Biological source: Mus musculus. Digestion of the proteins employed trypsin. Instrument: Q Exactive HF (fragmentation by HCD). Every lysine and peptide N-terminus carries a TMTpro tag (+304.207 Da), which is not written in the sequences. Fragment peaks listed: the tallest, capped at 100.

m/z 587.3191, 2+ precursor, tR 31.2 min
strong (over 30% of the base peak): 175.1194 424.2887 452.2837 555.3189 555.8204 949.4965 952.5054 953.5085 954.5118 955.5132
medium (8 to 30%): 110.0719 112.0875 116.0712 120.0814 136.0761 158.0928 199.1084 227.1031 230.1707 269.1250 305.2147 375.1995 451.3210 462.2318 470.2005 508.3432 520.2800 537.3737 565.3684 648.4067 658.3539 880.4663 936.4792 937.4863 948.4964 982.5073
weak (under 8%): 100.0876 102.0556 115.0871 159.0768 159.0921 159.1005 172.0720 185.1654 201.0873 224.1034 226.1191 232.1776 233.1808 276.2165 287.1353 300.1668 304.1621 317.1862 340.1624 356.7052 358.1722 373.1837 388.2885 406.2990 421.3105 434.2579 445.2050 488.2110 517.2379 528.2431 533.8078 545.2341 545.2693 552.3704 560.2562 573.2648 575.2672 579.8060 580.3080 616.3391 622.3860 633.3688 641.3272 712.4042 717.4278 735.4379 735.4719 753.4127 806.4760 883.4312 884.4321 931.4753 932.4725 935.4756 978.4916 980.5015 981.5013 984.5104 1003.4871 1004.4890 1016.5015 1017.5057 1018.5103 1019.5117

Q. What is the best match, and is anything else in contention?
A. FLM(ox)SAER
Confidence: almost certain

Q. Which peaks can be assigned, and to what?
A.
175.1194: y1
304.1621: y2
375.1995: y3
462.2318: y4
452.2837: b1
565.3684: b2
712.4042: b3
158.0928: y1-NH3
287.1353: y2-NH3
358.1722: y3-NH3
445.2050: y4-NH3
545.2693: y5-CH4SO
658.3539: y6-CH4SO
648.4067: b3-CH4SO
735.4379: b4-CH4SO
806.4760: b5-CH4SO
981.5013: b6-H2O
424.2887: a1
537.3737: a2
555.3189: parent-CH4SO(2+)
102.0556: imm E
112.0875: imm R-NH3
120.0814: imm F
305.2147: intact tag
982.5073: b6-H2O isotope